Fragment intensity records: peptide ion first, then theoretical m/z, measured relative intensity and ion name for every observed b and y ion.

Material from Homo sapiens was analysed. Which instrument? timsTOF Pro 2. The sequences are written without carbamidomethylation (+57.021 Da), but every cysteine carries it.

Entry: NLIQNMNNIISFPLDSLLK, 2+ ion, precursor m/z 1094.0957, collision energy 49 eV
(341.218,696) b(3)
(373.281,703) y(3)
(460.313,621) y(4)
(469.277,466) b(4)
(575.340,629) y(5)
(785.477,555) y(7)
(828.403,348) b(7)
(932.545,681) y(8)
(942.446,592) b(8)
(1019.577,999) y(9)
(1055.530,266) b(9)
(1132.661,192) y(10)
(1168.614,163) b(10)
(1255.646,414) b(11)

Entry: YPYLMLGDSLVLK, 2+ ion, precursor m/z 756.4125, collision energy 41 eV
(260.197,471) y(2)
(261.123,465) b(2)
(359.265,346) y(3)
(424.187,942) b(3)
(537.271,716) b(4)
(559.381,823) y(5)
(668.311,308) b(5)
(674.408,434) y(6)
(731.430,999) y(7)
(781.395,654) b(6)
(844.514,654) y(8)
(953.444,402) b(8)
(975.554,999) y(9)
(1040.476,132) b(9)
(1088.638,515) y(10)
(1153.560,540) b(10)
(1251.702,421) y(11)
(1252.628,478) b(11)

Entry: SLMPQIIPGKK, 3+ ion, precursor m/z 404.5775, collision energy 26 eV
(332.229,921) y(3)
(429.282,908) y(4)
(542.366,999) y(5)
(655.450,779) y(6)
(670.359,649) b(6)

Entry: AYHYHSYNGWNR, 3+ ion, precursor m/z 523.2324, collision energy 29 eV
(532.263,999) y(4)
(646.306,500) y(5)
(672.289,767) b(5)
(748.826,731) y(11)^2
(809.369,548) y(6)
(896.401,950) y(7)